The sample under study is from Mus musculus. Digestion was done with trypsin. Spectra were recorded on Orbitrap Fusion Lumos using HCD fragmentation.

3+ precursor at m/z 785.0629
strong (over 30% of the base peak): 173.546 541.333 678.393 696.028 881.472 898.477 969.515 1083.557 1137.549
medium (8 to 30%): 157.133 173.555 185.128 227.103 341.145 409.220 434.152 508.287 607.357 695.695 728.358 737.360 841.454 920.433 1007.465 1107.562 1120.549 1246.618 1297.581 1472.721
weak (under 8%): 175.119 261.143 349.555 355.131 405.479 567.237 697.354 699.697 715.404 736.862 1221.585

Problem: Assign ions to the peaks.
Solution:
ion	m/z
a_2	157.133
y_1	175.119
b_2	185.128
internal EP	227.103
internal PEN	341.145
y_3	409.220
y_4	508.287
b_5	541.333
internal PENPE	567.237
y_5	607.357
y_6	678.393
b_13++	728.358
y_13++	736.862
y_13++ M+1	737.360
y_7	841.454
b_8	881.472
y_8	898.477
y_9	969.515
y_10	1083.557
b_10	1107.562
y_11	1246.618
y_13	1472.721

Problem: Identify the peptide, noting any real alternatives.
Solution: ALKVEPENPEYNAGYAVVAYR (confident, 99%)

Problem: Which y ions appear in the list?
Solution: y1, y3, y4, y5, y6, y7, y8, y9, y10, y11 and y13.

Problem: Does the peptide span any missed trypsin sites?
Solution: 1; cleavage was missed after K3.